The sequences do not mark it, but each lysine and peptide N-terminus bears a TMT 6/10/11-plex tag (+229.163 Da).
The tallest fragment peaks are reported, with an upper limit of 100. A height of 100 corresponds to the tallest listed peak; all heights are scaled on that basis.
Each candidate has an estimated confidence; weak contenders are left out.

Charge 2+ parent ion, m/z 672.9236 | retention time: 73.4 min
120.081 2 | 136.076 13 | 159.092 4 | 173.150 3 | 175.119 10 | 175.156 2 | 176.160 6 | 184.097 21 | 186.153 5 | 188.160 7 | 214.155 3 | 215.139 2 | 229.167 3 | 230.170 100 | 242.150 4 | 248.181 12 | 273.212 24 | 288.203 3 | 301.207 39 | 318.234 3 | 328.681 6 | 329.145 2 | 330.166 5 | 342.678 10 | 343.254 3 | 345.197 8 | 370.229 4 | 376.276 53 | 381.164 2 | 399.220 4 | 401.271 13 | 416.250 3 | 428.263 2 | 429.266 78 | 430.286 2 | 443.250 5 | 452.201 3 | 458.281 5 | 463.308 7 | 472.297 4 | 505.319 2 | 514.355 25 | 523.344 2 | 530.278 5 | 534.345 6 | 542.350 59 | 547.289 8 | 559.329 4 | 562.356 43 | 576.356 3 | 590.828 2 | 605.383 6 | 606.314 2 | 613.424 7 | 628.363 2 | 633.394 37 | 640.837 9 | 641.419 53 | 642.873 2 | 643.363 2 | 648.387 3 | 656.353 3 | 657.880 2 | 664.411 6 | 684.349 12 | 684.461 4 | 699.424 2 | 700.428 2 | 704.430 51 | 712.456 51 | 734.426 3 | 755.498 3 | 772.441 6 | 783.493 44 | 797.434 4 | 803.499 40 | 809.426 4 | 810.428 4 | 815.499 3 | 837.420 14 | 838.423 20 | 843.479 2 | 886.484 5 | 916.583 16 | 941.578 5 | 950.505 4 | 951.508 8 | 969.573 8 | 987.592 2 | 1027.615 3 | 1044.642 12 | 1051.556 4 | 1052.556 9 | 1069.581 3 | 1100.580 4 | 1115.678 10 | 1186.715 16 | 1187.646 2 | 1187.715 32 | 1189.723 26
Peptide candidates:
1. AQIVAAWK, probability 0.99
Mods: only the fixed ones
Elemental formula: C58[13C]8H107N13[15N]2O14
Monoisotopic mass: 1343.8331 Da
Explained intensity: 65%
Bond coverage: 7 of 7
Order taken from the database: none
Ions assigned: 376.276 y1; 562.356 y2; 633.394 y3; 704.430 y4; 803.499 y5; 916.583 y6; 1044.642 y7; 301.207 b1; 429.266 b2; 542.350 b3; 641.419 b4; 712.456 b5; 783.493 b6; 969.573 b7; 1027.615 y7-NH3; 273.212 a1; 401.271 a2; 514.355 a3; 613.424 a4; 684.461 a5; 755.498 a6; 941.578 a7; 664.411 parent-NH3++; 214.155 QI-CO internal; 242.150 QI internal; 159.092 imm. W; 230.170 intact tag

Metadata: The specimen is from Drosophila melanogaster. Conditions of this sample: run type: fraction series; strain: w1118; material: thorax (skeletal muscle), male; mixed conditions: age 1 week and 8 weeks; fraction: 14. Digest: trypsin. Spectra were recorded on Orbitrap Fusion using HCD fragmentation.